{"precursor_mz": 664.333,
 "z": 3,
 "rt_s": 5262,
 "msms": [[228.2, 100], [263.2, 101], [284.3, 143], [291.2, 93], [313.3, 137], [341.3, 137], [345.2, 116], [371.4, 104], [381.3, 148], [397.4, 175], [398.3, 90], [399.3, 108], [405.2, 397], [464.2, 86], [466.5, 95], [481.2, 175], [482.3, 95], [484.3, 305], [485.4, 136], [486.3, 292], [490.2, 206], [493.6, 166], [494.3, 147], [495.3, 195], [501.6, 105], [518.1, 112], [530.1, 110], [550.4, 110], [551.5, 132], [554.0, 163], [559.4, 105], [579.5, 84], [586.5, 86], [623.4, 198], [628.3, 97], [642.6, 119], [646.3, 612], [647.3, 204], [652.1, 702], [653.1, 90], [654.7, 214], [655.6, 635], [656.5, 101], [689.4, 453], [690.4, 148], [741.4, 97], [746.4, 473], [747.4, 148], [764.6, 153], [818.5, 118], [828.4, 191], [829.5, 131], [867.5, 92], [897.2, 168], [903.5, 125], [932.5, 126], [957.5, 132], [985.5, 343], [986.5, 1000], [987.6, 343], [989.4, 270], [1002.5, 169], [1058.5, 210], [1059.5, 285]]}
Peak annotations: y4 (464.2) | y7 +PGA (689.4) | y7²⁺ (345.2) | y8 +G (746.4) | y9 +W (932.5) | y10 +G (989.4) | y10²⁺ (495.3) | y18²⁺ (897.2) | b9 (903.5) | b10 +V (1002.5) | b11 +G (1059.5) | b12²⁺ +W (623.4) | b13²⁺ +G (652.1) | b16²⁺ +PGA (764.6) | a3 (284.3) | a6 (559.4) | y7 13C (690.4) | y8 13C (747.4)
Proposed sequence: VVLTSSC(+71.04)AAVGWGPGADTTK (less likely, 30%)
Measured neutral mass: 1989.977 Da

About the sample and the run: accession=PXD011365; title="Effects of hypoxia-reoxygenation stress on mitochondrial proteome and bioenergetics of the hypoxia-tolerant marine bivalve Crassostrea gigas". The sample comes from Magallana gigas. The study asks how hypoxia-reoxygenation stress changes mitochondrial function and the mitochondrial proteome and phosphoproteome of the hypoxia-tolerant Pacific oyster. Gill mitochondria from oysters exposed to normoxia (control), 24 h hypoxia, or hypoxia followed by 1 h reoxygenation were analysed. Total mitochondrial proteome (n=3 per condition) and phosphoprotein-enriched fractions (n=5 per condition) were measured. Sample details: material: gill mitochondria; extract: phosphoprotein-enriched mitochondrial proteins. Cleavage enzyme: trypsin. Tandem mass spectra were obtained by CID. Expect fragment mass errors of up to 0.5 m/z.